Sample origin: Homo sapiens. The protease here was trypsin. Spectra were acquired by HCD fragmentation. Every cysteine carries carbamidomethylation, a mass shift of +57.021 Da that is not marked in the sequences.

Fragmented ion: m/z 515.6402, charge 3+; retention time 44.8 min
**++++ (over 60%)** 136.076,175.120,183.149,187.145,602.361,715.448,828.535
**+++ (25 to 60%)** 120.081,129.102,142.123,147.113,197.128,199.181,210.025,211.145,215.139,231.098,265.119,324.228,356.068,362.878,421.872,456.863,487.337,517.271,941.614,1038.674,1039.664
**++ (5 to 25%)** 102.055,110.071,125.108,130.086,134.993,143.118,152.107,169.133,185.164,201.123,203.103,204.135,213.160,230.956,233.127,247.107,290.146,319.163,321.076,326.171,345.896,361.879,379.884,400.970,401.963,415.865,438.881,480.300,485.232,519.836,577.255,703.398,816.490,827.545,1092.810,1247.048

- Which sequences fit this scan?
  LTEYPLIIN(deam)AIKR - confident, 99%

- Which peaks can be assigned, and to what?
  y1 +R (175.120); y4 +AIK (487.337); y5 +N(deam) (602.361); y6 +I (715.448); y7 +I (828.535); y8 +L (941.614); y9 +P (1038.674); y9^2+ (519.836); b2 +LT (215.139); b2-18 (197.128); b3-18 (326.171); a2 (187.145); internal PL-28 (183.149); internal TE-28 (203.103); internal PL (211.145); internal TE (231.098); internal PLI (324.228); imm E (102.055); imm Y (136.076)